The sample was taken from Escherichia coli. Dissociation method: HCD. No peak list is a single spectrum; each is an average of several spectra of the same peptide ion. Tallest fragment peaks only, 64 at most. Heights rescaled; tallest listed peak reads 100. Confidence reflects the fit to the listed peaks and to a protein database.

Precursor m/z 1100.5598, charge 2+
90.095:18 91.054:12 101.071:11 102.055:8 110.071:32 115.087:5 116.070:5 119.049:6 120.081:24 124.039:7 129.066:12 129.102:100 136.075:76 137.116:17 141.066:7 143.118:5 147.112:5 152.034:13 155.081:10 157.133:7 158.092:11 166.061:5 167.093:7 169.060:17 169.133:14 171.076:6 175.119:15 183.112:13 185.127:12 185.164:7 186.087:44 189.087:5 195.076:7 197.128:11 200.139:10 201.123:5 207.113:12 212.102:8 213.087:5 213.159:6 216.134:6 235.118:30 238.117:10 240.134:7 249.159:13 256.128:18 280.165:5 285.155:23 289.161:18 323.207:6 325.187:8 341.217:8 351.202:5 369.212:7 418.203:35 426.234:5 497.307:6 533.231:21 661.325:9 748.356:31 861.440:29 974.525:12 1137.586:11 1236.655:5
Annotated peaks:
102.055: immonium E
110.071: immonium H
120.081: immonium F
136.075: immonium Y
158.092: y1-NH3
175.119: y1
235.118: b2
289.161: y3
418.203: y4
533.231: y5
661.325: y6
748.356: y7
861.440: y8
974.525: y9
1137.586: y10
1236.655: y11
Best hit: PHTK(+8.01)FESEVYILSKDEGGR, 99%
Modified residues: a heavy SILAC label on K4
Elemental formula: C91[13C]6H150N24[15N]2O32
Monoisotopic mass: 2199.1051 Da
Share of listed intensity explained: 40%
Bond coverage: 11 of 18
Stretches of unproven order: P1-H2, T3-E8